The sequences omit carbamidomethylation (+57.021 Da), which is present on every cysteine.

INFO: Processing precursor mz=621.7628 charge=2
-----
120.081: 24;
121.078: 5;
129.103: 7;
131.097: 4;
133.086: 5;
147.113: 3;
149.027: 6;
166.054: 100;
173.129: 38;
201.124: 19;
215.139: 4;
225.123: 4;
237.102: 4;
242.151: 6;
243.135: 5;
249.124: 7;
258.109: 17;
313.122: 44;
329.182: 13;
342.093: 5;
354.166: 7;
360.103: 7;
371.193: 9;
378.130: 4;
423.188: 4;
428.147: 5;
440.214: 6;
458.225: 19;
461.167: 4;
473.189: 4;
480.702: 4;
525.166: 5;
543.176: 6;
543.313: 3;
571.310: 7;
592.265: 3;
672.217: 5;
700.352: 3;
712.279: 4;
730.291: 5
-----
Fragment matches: 166.054: y1; 313.122: y2; 428.147: y3; 543.176: y4; 672.217: y5; 201.124: b2; 329.182: b3; 458.225: b4; 571.310: b5; 700.352: b6; 249.124: y2-CH4SO; 525.166: y4-H2O; 440.214: b4-H2O; 173.129: a2; 543.313: a5; 215.139: int EL-CO; 225.123: int EL-H2O; 242.151: int LQ; 243.135: int EL; 258.109: int QE; 342.093: int EDD-H2O; 360.103: int EDD; 371.193: int LQE; 378.130: int DDF; 473.189: int LEDD; 120.081: imm(F)
What it could be:
1. SLQELEDDFM(+15.99), 99%
Mods: oxidation on M10
Elemental formula: C52H79N11O22S
Calculated monoisotopic mass: 1241.5122 Da
Error: -0.9 ppm
Share of listed intensity explained: 85%
Backbone bonds with an ion: 8 of 9

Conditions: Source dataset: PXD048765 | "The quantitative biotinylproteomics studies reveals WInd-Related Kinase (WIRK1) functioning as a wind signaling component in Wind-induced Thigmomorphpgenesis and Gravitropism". The sample comes from Arabidopsis thaliana. Sample details: material: aerial parts; treatment: wind 4 m/s for 5 min; genotype: MKK2-TurboID transgenic. The experiment used Orbitrap Fusion Lumos as its mass spectrometer.